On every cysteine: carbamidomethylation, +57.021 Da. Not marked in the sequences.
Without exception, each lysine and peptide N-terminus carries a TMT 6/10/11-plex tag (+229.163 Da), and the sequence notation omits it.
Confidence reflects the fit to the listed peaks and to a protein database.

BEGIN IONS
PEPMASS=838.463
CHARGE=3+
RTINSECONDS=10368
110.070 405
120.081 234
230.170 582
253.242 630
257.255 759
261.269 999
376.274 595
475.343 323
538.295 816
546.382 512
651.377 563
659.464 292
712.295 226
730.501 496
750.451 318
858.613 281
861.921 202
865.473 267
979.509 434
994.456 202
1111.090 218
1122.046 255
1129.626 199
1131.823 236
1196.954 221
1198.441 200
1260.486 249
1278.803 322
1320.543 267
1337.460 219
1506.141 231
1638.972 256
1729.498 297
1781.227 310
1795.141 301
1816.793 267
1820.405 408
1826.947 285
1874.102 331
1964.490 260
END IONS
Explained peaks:
110.07: Imm-H
120.08: Imm-F
230.17: cleaved tag
376.27: y1
475.34: y2
538.30: b3
546.38: y3
651.38: b4
659.46: y4
730.50: y5
750.45: b5
865.47: b6
979.51: b7
Top candidate: NGHLVDNLDNDSLFALAVK, 99%
Modified residues: only the fixed ones | Matched intensity: 40% | Bond coverage: 10 of 18 | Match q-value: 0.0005

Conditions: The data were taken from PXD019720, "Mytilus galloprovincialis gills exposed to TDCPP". Derived from Mytilus galloprovincialis. Conditions of this sample: run type: fraction series; material: gills; mixed conditions: control, solvent control (acetone) and TDCPP 10 µg/L at 7 and 28 days; extract: high pH reversed-phase peptide fraction; fraction: fraction 5. Digestion: trypsin. The experiment used LTQ Orbitrap Elite as its mass spectrometer.